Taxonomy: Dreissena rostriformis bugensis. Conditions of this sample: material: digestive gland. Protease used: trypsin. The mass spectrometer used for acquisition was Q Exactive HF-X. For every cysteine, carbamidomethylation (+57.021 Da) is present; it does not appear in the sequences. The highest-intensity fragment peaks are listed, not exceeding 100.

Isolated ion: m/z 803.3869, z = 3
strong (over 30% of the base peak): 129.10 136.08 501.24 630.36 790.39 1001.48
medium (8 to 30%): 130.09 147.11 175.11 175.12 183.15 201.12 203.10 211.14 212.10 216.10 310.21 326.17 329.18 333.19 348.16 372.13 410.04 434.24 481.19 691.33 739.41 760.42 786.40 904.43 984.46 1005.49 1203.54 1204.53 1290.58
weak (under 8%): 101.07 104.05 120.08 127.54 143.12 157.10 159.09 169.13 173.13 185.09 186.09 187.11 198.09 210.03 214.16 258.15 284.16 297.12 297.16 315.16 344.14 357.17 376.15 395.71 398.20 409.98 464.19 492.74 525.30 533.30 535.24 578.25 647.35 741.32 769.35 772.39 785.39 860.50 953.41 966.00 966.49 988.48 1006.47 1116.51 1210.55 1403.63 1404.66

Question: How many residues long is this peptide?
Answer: Peptide length = 22 residues.

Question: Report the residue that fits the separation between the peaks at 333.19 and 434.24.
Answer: The peaks are 101.05 apart, matching threonine (T) with residue mass 101.05.

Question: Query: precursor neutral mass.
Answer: The m/z less the proton mass (1.00728), all multiplied by 3, is 2407.139 Da.

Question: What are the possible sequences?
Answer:
#1 TTYDPIVSQISSDPNCPVTGTR (confidence 99%)

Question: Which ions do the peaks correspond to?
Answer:
y9	1001.48
y6	630.36
b7	790.39
imm. Y	136.08
y9++	501.24
y4	434.24
int(SQ)	216.10
y3	333.19
y12	1290.58
int(PI)	211.14
b2	203.10
b6	691.33
y8	904.43
int(PN)	212.10
int(PI-CO)	183.15
y1	175.12
b4	481.19
int(IS)	201.12
b9	1005.49
int(PIV)	310.21
int(PNC)	372.13
b3-H2O	348.16
a2	175.11
int(SQI)	329.18
y11 M+1	1204.53
int(DPI)	326.17
y9-NH3	984.46
y11	1203.54
y10	1116.51
imm. Q	101.07
b2-H2O	185.09
b7-H2O	772.39
b9-NH3	988.48
y5	533.30
y9-NH3++	492.74
b5	578.25
int(IS-CO)	173.13
int(VSQ)	315.16
int(VS)	187.11
int(VSQ-H2O)	297.16
int(SQ-H2O)	198.09
int(YDP)	376.15
y5-H2O++	258.15